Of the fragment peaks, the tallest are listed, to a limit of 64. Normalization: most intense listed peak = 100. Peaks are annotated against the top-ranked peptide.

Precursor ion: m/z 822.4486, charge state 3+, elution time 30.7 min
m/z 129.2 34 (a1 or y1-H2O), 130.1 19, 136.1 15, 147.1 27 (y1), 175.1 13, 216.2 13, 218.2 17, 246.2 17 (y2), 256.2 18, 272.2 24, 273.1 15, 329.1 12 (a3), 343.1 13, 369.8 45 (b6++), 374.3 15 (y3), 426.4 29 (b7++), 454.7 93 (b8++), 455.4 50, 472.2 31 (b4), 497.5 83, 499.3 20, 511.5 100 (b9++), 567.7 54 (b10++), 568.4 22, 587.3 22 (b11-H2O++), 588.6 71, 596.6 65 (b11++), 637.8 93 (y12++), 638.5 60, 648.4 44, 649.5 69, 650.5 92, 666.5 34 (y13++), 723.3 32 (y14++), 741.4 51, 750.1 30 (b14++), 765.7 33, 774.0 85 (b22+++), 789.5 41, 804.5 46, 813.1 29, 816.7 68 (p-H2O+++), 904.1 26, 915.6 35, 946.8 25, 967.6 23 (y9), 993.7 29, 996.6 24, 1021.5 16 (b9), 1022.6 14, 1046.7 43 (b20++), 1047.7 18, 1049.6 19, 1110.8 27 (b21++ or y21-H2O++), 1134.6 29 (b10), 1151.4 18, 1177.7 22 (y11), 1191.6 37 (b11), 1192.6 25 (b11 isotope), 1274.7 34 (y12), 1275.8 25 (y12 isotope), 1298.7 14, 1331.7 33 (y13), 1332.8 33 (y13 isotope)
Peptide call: RAEDEHLGILGPPIHANVGDKVK (confidence 99%)
PTMs: none
Theoretical neutral mass: 2464.3187 Da
Precursor error: +2.2 ppm
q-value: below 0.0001
Residues whose order the peaks leave open: R1-D4, E5-H6, P13-I14, H15-D20

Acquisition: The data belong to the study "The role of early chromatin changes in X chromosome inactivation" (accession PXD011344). This sample is of Mus musculus origin. Sample details: strain: TX1072 female embryonic stem cell line or derived clone; material: embryonic stem cell nuclear extract; extract: anti-FLAG immunoprecipitation, on-bead digest. Proteolytic enzyme: trypsin. The peptide ions were fragmented by HCD; the mass spectrometer was Orbitrap Fusion. Fragment m/z values are accurate only to about 0.5.